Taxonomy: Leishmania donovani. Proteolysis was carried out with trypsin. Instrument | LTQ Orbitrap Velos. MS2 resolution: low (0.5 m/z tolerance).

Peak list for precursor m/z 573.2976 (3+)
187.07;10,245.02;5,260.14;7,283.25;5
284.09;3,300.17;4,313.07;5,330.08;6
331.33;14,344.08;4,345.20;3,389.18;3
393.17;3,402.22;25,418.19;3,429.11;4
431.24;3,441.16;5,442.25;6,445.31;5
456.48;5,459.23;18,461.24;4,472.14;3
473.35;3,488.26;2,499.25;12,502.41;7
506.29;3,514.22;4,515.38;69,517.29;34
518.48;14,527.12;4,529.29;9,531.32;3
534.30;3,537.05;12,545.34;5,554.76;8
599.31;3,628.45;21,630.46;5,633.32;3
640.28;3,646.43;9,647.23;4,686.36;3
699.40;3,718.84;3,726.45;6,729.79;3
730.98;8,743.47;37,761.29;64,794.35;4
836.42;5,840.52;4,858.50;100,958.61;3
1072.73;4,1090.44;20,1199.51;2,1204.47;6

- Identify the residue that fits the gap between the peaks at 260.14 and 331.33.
  A gap of 71.19 fits alanine (A), residue mass 71.04.

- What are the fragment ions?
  [(260.14, "y2"), (331.33, "y3"), (402.22, "y4"), (515.38, "y5"), (628.45, "y6"), (743.47, "y7"), (858.50, "y8"), (1072.73, "y10"), (537.05, "y10++"), (686.36, "y13++"), (187.07, "b2"), (517.29, "b5"), (646.43, "b6"), (761.29, "b7"), (488.26, "b9++"), (1090.44, "b10"), (726.45, "y7-NH3"), (840.52, "y8-H2O"), (499.25, "b5-H2O"), (518.48, "b5 isotope")]

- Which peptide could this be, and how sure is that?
  VSC(cam)GIEDVDDLIAALK
Probability: 99%

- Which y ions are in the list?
  y2, y3, y4, y5, y6, y7, y8, y10 and y13.

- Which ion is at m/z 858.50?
  Peak at m/z 858.50, assigned y8: the last 8 residues (DDLIAALK), charge 1+.

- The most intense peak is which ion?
  Ion: y8. m/z: 858.50. Corresponds to the last 8 residues (DDLIAALK), charge 1+.